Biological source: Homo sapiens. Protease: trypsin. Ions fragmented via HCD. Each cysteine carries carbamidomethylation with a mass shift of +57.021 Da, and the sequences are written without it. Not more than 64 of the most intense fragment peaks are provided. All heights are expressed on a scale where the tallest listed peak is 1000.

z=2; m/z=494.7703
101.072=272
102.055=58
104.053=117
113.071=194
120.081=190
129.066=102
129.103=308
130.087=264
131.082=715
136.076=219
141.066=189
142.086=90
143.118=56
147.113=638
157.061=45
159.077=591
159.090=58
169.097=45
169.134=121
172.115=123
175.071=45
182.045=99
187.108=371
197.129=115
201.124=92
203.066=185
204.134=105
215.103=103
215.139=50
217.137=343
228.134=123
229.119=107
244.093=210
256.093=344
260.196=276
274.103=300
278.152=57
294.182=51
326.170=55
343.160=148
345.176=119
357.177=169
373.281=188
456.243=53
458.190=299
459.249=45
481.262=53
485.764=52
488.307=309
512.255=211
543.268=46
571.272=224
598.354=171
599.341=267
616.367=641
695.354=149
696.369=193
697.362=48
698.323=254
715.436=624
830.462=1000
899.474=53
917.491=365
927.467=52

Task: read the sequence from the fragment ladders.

The 2+ precursor at m/z 494.7703 corresponds to a neutral mass of 987.526 Da.

y series read C-terminus first; origin at water plus a proton (19.018):
y1 147.113: +128.095 = K
y2 260.196: +113.083 = L/I
y3 373.281: +113.085 = L/I
y4 488.307: +115.026 = D
y5 616.367: +128.060 = Q
y6 715.436: +99.069 = V
y7 830.462: +115.026 = D
y8 917.491: +87.029 = S
The whole peptide (MH+) lies 71.04 above the last y ion, matching A

b fragments, read from the N-terminus, starting with one proton (1.007):
b2 159.077: +158.070 = a gap that may be A + S, or G + T (this step gives no order)
b3 274.103: +115.026 = D

So the match is ASDVQDLLK, and its mass works out to 987.524 Da. Caveat: nothing in these steps tells L from I.

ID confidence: 99%
Fragment assignments: 830.462 y7, 131.082 a2, 616.367 y5, 147.113 y1, 715.436 y6, 159.077 b2, 187.108 int DV-CO, 917.491 y8, 256.093 b3-H2O, 488.307 y4, 129.103 y1-H2O, 274.103 b3, 458.190 int DVQD, 260.196 y2, 101.072 imm(Q), 599.341 y5-NH3, 130.087 y1-NH3, 244.093 int QD, 141.066 b2-H2O, 373.281 y3, 203.066 int SD, 598.354 y5-H2O, 357.177 int QDL, 343.160 int DVQ, 228.134 int VQ, 229.119 int DL, 215.103 int DV, 201.124 int DL-CO, 456.243 int VQDL, 899.474 y8-H2O, 485.764 prec-H2O++, 175.071 int SD-CO, 459.249 y8++